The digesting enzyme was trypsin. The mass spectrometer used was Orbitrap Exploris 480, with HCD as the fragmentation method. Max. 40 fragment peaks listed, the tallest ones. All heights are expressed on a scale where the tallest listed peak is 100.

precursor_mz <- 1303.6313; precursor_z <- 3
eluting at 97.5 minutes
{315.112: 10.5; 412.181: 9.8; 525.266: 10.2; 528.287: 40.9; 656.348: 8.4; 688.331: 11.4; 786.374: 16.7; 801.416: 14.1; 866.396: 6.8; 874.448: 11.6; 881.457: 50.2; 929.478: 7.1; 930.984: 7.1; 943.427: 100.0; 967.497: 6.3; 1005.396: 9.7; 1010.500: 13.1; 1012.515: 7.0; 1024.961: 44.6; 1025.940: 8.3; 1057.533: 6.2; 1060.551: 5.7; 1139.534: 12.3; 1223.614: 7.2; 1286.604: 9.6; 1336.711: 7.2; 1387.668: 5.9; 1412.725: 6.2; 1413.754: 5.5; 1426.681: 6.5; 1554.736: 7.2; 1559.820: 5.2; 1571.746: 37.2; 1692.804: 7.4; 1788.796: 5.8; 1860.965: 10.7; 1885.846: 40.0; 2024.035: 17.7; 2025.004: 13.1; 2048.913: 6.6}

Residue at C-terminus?
R (arginine).

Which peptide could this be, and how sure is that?
GPQEIYIQQGKGIFGMIYPGC(cam)PSTFEEPQQPQQR
Est. probability: 99%

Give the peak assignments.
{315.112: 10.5 [int. PGC(cam)]; 412.181: 9.8 [b4]; 525.266: 10.2 [b5]; 528.287: 40.9 [y4]; 656.348: 8.4 [y5]; 688.331: 11.4 [b6]; 786.374: 16.7 [y13^2+]; 801.416: 14.1 [b7]; 866.396: 6.8 [y14^2+]; 874.448: 11.6 [b16^2+]; 881.457: 50.2 [y7]; 929.478: 7.1 [b8]; 930.984: 7.1 [b17^2+]; 943.427: 100.0 [y16^2+]; 967.497: 6.3 [?]; 1005.396: 9.7 [?]; 1010.500: 13.1 [y8]; 1012.515: 7.0 [b18^2+]; 1024.961: 44.6 [y17^2+]; 1025.940: 8.3 [?]; 1057.533: 6.2 [b9]; 1060.551: 5.7 [?]; 1139.534: 12.3 [y9]; 1223.614: 7.2 [?]; 1286.604: 9.6 [y10]; 1336.711: 7.2 [?]; 1387.668: 5.9 [y11]; 1412.725: 6.2 [?]; 1413.754: 5.5 [?]; 1426.681: 6.5 [y25^2+]; 1554.736: 7.2 [y27^2+]; 1559.820: 5.2 [b14]; 1571.746: 37.2 [y13]; 1692.804: 7.4 [y29^2+]; 1788.796: 5.8 [y15]; 1860.965: 10.7 [b17]; 1885.846: 40.0 [y16]; 2024.035: 17.7 [b18]; 2025.004: 13.1 [?]; 2048.913: 6.6 [y17]}